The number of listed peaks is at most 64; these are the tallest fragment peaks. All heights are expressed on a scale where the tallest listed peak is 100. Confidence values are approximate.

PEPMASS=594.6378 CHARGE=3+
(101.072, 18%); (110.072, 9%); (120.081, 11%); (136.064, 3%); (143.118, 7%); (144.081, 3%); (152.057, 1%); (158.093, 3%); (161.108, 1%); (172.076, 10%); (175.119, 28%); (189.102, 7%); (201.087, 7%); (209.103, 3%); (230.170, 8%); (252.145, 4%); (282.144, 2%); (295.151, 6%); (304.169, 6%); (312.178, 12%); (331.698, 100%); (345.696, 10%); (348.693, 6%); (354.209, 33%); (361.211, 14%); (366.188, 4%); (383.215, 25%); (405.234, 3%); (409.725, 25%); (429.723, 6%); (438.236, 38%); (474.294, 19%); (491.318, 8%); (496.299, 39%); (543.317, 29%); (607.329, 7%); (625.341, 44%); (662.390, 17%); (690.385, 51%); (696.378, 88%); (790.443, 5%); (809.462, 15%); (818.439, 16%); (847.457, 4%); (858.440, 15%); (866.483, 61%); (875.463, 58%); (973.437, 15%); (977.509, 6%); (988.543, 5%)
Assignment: [+229.1629]-MLS[+79.9663]FQGLAELAHR (99%)
Molecular formula: C73[13C]4H126N20[15N]O23PS
Calculated mass: 1780.8898 Da
Precursor mass error: +1.0 ppm
Bonds covered: 10 of 12
Protein match: UDP-N-acetylglucosamine--peptide N-acetylglucosaminyltransferase 110 kDa subunit (OGT, O15294)
Protein positions: 18-30
Order taken from the database: S3-Q5
Assigned peaks:
101.072	imm Q
110.072	imm H
120.081	imm F
158.093	y1-17
175.119	y1
201.087	internal AE
209.103	internal AH
230.170	tag ion
295.151	y2-17
304.169	y5-18^2
312.178	y2
348.693	y6^2
361.211	b1
366.188	y3-17
383.215	y3
405.234	y7^2
474.294	b2
496.299	y4
543.317	b3-98
607.329	y5-18
625.341	y5
690.385	b4-98
696.378	y6
809.462	y7
818.439	b5-98
866.483	y8
875.463	b6-98
973.437	b6
977.509	y9-17
988.543	b7-98

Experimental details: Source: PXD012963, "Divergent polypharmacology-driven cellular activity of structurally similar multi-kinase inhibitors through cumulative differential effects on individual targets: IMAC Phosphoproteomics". Sample: Homo sapiens. The study compares two structurally related multi-kinase inhibitors, foretinib and cabozantinib, in lung cancer cells to explain their different anticancer activity. This dataset holds IMAC phosphoproteomics of H1155 cells treated with either drug or DMSO in duplicate, with all six samples combined in one TMT 6-plex pool and split into fractions. Conditions of this sample: strain: NCI-H1155; material: cells; health: lung cancer cell line; dose: 1 µM; time: 3 h; extract: IMAC phosphopeptide enrichment; tmt channels: DMSO vehicle, foretinib, cabozantinib (duplicates each). The enzyme used for digestion was trypsin. Acquired on Q Exactive.